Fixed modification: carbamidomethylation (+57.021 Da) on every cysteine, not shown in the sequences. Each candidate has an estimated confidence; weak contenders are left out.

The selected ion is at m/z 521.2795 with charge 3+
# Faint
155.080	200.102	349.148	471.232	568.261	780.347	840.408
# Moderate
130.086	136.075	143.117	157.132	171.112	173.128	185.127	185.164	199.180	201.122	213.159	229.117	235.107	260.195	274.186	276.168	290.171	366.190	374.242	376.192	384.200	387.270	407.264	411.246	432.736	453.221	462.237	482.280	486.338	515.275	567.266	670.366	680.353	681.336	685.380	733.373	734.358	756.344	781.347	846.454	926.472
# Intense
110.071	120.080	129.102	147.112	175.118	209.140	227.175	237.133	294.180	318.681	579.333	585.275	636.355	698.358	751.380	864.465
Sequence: HVFSNLLDGPAHVR (99%)
Modifications: none; Formula: C70H108N22O19; Error: +0.4 ppm; Explained intensity: 70%; Precursor neutral mass: 1560.817 Da
Matched peaks: 175.118 [y1]; 274.186 [y2]; 411.246 [y3]; 482.280 [y4]; 579.333 [y5]; 290.171 [y5^2]; 636.355 [y6]; 318.681 [y6^2]; 751.380 [y7]; 376.192 [y7^2]; 864.465 [y8]; 432.736 [y8^2]; 237.133 [b2]; 384.200 [b3]; 471.232 [b4]; 585.275 [b5]; 698.358 [b6]; 926.472 [b8]; 733.373 [y7-H2O]; 734.358 [y7-NH3]; 846.454 [y8-H2O]; 366.190 [b3-H2O]; 453.221 [b4-H2O]; 567.266 [b5-H2O]; 680.353 [b6-H2O]; 681.336 [b6-NH3]; 209.140 [a2]; 670.366 [a6]; 515.275 [prec-H2O^3]; 155.080 [internal GP]; 199.180 [internal LL-CO]; 201.122 [internal LD-CO]; 227.175 [internal LL]; 229.117 [internal LD]; 235.107 [internal FS]; 349.148 [internal FSN]; 110.071 [H immonium]; 120.080 [F immonium]

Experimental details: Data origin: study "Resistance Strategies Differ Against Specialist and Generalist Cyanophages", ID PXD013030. The sample: organism: Synechococcus; treatment: cyanophage infection. The proteins were cleaved with trypsin. Instrument: Q Exactive (fragmentation by HCD).